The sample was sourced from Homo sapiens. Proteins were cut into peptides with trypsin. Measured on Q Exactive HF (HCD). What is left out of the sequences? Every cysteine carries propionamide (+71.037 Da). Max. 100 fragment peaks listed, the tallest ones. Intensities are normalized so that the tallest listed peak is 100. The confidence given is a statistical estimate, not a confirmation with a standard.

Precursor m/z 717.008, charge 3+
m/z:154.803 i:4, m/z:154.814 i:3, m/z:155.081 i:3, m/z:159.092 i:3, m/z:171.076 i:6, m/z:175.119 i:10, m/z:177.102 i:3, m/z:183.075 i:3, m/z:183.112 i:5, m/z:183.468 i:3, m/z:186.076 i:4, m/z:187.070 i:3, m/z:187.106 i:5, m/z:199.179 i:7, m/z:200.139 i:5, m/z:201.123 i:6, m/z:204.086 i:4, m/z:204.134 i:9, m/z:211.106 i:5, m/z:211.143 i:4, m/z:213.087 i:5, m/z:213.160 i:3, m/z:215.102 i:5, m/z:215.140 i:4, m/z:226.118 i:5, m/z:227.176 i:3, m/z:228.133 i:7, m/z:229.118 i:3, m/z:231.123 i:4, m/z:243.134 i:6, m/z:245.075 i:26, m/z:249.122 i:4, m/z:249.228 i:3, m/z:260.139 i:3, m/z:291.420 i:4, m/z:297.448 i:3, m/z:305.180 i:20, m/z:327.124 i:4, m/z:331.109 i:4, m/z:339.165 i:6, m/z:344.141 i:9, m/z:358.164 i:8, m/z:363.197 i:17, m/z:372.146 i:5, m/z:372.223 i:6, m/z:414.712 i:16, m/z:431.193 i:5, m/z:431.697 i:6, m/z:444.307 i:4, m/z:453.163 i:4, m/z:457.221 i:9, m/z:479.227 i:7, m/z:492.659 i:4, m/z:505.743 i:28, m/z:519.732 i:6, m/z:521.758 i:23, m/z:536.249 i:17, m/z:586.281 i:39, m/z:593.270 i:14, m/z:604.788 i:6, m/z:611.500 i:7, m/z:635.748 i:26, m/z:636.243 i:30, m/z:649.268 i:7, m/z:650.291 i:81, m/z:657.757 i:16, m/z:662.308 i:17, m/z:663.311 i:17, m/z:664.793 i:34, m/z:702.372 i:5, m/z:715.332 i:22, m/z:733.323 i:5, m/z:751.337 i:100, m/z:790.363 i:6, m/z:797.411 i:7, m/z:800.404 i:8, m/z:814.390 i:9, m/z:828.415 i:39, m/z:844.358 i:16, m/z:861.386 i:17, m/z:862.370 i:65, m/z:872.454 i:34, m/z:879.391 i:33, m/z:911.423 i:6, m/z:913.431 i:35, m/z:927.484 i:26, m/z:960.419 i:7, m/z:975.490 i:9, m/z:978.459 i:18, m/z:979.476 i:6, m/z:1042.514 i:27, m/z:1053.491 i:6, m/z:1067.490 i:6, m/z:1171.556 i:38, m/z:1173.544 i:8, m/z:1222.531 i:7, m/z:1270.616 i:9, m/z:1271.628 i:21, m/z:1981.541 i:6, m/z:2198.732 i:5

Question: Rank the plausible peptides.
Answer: KHGCAFLVDEVQTGGGCTGK, almost certain, 99%

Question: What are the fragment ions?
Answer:
| m/z | ion |
|---|---|
| 187.106 | y2-NH3 |
| 200.139 | internal-VQ-CO |
| 201.123 | internal-EV-CO |
| 204.134 | y2 |
| 211.106 | internal-EV-H2O |
| 213.160 | internal-LV |
| 215.102 | internal-VD |
| 228.133 | internal-VQ |
| 229.118 | internal-EV |
| 245.075 | internal-DE |
| 305.180 | y3 |
| 344.141 | internal-VDE |
| 414.712 | b7++ |
| 431.193 | y9-H2O++ |
| 479.227 | y4 |
| 521.758 | b9++ |
| 536.249 | y5 |
| 586.281 | b10++ |
| 593.270 | y6 |
| 650.291 | y7 |
| 715.332 | b6 |
| 733.323 | y8-H2O |
| 751.337 | y8 |
| 828.415 | b7 |
| 861.386 | y9-H2O |
| 862.370 | y9-NH3 |
| 879.391 | y9 |
| 927.484 | b8 |
| 978.459 | y10 |
| 1042.514 | b9 |
| 1171.556 | b10 |
| 1222.531 | y12 |
| 1270.616 | b11 |

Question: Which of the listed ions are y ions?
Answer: y2, y3, y4, y5, y6, y7, y8, y9, y10 and y12.

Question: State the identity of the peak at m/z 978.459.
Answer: m/z 978.459 is assigned as y10, that is, the last 10 residues (VQTGGGCTGK), charge 1+.